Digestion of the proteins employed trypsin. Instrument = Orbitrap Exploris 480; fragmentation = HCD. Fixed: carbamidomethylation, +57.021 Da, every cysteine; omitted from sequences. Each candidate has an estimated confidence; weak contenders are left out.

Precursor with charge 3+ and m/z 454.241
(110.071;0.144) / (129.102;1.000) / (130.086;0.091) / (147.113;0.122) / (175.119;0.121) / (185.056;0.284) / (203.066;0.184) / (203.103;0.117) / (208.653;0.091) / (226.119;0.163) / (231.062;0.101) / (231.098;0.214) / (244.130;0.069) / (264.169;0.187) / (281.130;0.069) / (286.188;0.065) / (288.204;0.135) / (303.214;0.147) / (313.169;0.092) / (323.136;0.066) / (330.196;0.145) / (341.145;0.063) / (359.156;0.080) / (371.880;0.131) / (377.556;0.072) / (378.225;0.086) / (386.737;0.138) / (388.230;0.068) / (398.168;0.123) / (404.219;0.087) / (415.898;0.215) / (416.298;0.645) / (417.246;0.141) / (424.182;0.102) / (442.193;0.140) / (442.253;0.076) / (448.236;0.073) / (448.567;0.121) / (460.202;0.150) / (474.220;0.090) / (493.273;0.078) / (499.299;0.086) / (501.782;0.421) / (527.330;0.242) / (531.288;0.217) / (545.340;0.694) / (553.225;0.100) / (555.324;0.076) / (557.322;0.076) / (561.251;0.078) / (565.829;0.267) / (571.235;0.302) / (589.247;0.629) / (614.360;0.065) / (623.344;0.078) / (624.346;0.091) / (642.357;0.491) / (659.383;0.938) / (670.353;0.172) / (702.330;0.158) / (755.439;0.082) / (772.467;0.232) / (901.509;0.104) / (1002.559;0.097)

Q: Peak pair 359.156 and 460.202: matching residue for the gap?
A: The separation is 101.046, consistent with threonine (T) at residue mass 101.048.

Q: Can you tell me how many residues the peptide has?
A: 11 residues.

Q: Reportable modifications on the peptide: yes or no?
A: No modification to report.

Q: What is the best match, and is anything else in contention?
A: DDKTELNELRK
Estimated confidence: 0.99

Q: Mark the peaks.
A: {"y_1-H2O": 129.102, "y_5": 659.383, "y_4": 545.340, "y_3": 416.298, "b_5": 589.247, "y_5-NH3": 642.357, "y_8 2+": 501.782, "b_5-H2O": 571.235, "y_9 2+": 565.829, "y_4-H2O": 527.330, "y_6": 772.467, "y_10 3+": 415.898, "TE internal": 231.098, "y_4-H2O 2+": 264.169, "a_2": 203.066, "b_6": 702.330, "b_4": 460.202, "y_2": 303.214, "y_5 2+": 330.196, "b_4-H2O": 442.193, "y_6 2+": 386.737, "y_1": 147.113, "parent-NH3 3+": 448.567, "TE-CO internal": 203.103, "y_7": 901.509, "b_2": 231.062, "y_8": 1002.559, "y_3 2+": 208.653, "y_1-NH3": 130.086, "DKTE internal": 474.220, "y_6-NH3 2+": 378.225, "y_6-NH3": 755.439, "b_3": 359.156, "y_10 2+": 623.344, "a_5": 561.251, "y_8-NH3 2+": 493.273, "y_9-NH3 2+": 557.322, "y_7-H2O 2+": 442.253, "parent-H2O 3+": 448.236, "y_9 3+": 377.556, "DK internal": 244.130, "y_2-NH3": 286.188, "b_3-H2O": 341.145}